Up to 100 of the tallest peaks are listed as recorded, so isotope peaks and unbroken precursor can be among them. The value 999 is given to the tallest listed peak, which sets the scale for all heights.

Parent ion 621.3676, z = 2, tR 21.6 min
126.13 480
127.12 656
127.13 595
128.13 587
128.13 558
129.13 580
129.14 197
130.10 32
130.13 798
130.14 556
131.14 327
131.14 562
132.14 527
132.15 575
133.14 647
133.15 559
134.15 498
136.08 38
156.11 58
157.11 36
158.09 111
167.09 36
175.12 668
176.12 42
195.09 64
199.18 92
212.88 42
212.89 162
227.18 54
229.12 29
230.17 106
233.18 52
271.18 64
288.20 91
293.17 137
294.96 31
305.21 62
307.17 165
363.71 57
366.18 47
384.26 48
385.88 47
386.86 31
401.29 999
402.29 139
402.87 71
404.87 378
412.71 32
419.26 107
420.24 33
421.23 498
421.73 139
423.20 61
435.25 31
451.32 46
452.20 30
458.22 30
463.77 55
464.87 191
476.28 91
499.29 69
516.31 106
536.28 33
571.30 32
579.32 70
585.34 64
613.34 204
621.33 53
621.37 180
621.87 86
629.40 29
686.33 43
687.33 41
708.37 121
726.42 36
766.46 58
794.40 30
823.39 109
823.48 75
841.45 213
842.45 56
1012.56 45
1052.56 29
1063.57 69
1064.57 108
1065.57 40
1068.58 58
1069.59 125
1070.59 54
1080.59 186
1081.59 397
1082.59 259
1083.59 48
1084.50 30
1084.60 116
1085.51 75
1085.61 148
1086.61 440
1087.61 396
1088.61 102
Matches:
1. (tmtpro)-NGHIDIIR (confidence 99%)
Elemental formula: C48[13C]7H93N15[15N]2O15 | Theoretical neutral mass: 1240.7213 Da | Explained intensity: 73% | Cleavages seen: 7 of 7 | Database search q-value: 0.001 | Residues the ladder does not order: none
Peak identities: reporter = 126.13 | reporter = 127.12 | reporter = 127.13 | reporter = 128.13 | reporter = 128.13 | reporter = 129.13 | reporter = 129.14 | reporter = 130.13 | reporter = 130.14 | reporter = 131.14 | reporter = 131.14 | reporter = 132.14 | reporter = 132.15 | reporter = 133.14 | reporter = 133.15 | reporter = 134.15 | y1-18 = 157.11 | y1-17 = 158.09 | internal GH-28 = 167.09 | y1 = 175.12 | y1 isotope = 176.12 | internal GH = 195.09 | internal II-28 = 199.18 | internal II = 227.18 | internal ID = 229.12 | y2-17 = 271.18 | y2 = 288.20 | whole tag = 305.21 | b4^2 = 363.71 | internal HID = 366.18 | y3-17 = 384.26 | y3 = 401.29 | y3 isotope = 402.29 | b5-17^2 = 412.71 | b1 = 419.26 | b5^2 = 421.23 | b5^2 isotope = 421.73 | internal GHID = 423.20 | b2 = 476.28 | y4-17 = 499.29 | y4 = 516.31 | a3 = 585.34 | b3 = 613.34 | parent^2 = 621.37 | parent^2 isotope = 621.87 | y5 = 629.40 | b4 = 726.42 | y6 = 766.46 | y7 = 823.48 | b5 = 841.45 | b5 isotope = 842.45

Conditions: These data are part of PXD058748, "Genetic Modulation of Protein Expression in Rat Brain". The sample comes from Rattus norvegicus. Experimental condition: material: whole brain. For digestion, trypsin was used. Acquisition: HCD on Orbitrap Fusion.